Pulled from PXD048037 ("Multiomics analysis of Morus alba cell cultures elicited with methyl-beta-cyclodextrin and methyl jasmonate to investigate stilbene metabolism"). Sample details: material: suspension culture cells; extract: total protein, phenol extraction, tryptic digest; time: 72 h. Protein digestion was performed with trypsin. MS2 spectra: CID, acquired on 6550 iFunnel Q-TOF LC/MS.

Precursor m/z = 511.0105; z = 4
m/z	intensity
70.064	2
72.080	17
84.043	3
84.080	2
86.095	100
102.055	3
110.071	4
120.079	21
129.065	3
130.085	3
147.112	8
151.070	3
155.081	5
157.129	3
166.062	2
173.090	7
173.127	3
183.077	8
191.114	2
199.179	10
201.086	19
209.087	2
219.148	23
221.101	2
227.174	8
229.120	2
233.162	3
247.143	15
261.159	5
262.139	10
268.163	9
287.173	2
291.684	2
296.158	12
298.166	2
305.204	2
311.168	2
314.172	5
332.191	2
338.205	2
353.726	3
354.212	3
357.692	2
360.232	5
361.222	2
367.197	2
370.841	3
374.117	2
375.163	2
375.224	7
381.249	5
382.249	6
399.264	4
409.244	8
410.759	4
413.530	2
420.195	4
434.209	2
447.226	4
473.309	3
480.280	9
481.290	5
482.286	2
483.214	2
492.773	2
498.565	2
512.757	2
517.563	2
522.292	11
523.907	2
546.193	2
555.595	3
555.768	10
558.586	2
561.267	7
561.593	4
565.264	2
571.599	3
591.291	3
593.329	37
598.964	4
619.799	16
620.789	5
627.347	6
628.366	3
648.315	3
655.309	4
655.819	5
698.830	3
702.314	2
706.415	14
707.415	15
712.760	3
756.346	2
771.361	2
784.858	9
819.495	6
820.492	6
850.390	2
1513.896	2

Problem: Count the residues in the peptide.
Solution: Length: 19 residues.

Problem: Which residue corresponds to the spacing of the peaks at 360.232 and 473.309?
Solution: A residue mass of 113.084, that of leucine or isoleucine (L/I), matches the observed gap of 113.077.

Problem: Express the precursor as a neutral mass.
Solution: First m/z − 1.00728, then × 4: 2040.013 Da.

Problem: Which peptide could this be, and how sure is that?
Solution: VFLLGDSAGASIAHHMVC(+57.02)R
Confidence in the match: very strong
Lower-ranked matches: none close

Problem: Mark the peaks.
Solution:
86.095 → Imm-L/I
219.148 → a2
120.079 → Imm-F
72.080 → Imm-V
619.799 → y11^2+
247.143 → b2
555.768 → y9^2+
199.179 → internal LL-CO
784.858 → y15^2+
227.174 → internal LL
561.267 → y16^3+
627.347 → b6-H2O
360.232 → b3
261.159 → internal FL
420.195 → y6^2+
110.071 → Imm-H
598.964 → y17^3+
655.309 → y12^2+
233.162 → internal FL-CO
698.830 → y13^2+
129.065 → internal AG
591.291 → y10^2+
370.841 → y9^3+
473.309 → b4
702.314 → y5
434.209 → y3
413.530 → y11^3+
565.264 → y4
756.346 → y14^2+

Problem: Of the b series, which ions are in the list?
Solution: b2, b3 and b4.

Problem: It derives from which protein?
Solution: Putative carboxylesterase 2 (L484_003376, W9QXL6, Morus notabilis), residues 158 to 176.